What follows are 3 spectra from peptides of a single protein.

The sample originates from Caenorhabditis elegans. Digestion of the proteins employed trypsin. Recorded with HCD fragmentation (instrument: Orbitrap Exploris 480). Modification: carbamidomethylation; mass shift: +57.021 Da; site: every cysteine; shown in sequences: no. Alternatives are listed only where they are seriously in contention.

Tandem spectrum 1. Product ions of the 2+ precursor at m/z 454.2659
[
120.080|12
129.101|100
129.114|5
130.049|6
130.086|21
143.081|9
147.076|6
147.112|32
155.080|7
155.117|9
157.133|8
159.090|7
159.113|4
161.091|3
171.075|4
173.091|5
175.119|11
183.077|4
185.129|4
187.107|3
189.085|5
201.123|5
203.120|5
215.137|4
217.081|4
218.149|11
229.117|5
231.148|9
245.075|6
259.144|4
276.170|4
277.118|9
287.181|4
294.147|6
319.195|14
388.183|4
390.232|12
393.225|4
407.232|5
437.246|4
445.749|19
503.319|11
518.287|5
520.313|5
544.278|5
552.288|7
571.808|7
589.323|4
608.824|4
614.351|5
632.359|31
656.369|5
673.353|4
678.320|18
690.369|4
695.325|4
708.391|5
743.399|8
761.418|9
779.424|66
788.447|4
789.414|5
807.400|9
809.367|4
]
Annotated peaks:
147.112 → y(1)
218.149 → y(2)
319.195 → y(3)
390.232 → y(4)
503.319 → y(5)
632.359 → y(6)
779.424 → y(7)
276.170 → b(2)
518.287 → b(4)
589.323 → b(5)
690.369 → b(6)
761.418 → b(7)
129.101 → y(1)-H2O
130.086 → y(1)-NH3
201.123 → y(2)-NH3
187.107 → y(4)-NH3^2
614.351 → y(6)-H2O
259.144 → b(2)-NH3
388.183 → b(3)-NH3
673.353 → b(6)-NH3
743.399 → b(7)-H2O
445.749 → precursor-NH3^2
155.080 → int AT-H2O
157.133 → int IA-CO
173.091 → int AT
185.129 → int IA
277.118 → int FE
120.080 → imm F
Proposed peptide: KFEIATAK (prob. 99%)

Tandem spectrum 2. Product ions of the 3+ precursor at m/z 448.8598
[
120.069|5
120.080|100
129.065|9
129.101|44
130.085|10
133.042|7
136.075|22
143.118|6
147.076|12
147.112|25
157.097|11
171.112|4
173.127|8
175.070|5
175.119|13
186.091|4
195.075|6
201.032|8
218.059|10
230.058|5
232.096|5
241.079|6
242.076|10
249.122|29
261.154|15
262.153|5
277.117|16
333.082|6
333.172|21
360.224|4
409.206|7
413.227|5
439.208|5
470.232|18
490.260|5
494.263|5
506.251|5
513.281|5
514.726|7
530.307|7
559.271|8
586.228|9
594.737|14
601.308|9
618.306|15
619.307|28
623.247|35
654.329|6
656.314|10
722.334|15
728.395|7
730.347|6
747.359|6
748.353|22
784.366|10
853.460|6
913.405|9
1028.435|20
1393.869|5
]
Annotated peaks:
147.112 → y(1)
333.172 → y(3)
470.232 → y(4)
656.314 → y(5)
784.366 → y(6)
913.405 → y(7)
1028.435 → y(8)
514.726 → y(8)^2
594.737 → y(9)^2
623.247 → y(10)^2
157.097 → b(2)
130.085 → y(1)-NH3
586.228 → y(9)-NH3^2
129.101 → a(2)
333.082 → int GCD
133.042 → imm C(cam)
Proposed peptide: VGCDEQWHGEK (prob. 99%)

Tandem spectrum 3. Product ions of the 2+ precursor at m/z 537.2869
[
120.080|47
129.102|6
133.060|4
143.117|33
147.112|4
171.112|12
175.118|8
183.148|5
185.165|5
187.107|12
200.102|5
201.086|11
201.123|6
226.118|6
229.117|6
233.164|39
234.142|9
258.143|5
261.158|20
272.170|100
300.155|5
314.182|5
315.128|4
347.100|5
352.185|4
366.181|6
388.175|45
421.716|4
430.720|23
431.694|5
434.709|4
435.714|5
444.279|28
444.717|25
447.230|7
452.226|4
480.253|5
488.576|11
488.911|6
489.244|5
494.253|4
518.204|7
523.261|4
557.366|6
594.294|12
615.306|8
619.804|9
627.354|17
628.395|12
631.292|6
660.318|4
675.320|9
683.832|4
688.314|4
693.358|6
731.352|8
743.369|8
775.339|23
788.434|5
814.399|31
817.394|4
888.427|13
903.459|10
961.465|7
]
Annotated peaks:
147.112 → y(1)
234.142 → y(2)
444.279 → y(4)
557.366 → y(5)
628.395 → y(6)
788.434 → y(7)
903.459 → y(8)
452.226 → y(8)^2
171.112 → b(2)
129.102 → y(1)-H2O
143.117 → a(2)
258.143 → a(3)
Proposed peptide: GLDCALPISK (prob. 99%)

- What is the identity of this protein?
  Delta-like protein (dsl-3, Q95Y10).

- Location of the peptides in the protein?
  VGCDEQWHGEK (119-129), GLDCALPISK (160-169), KFEIATAK (224-231).

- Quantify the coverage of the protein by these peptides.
  Sequence coverage is 11% (29 of 263 residues).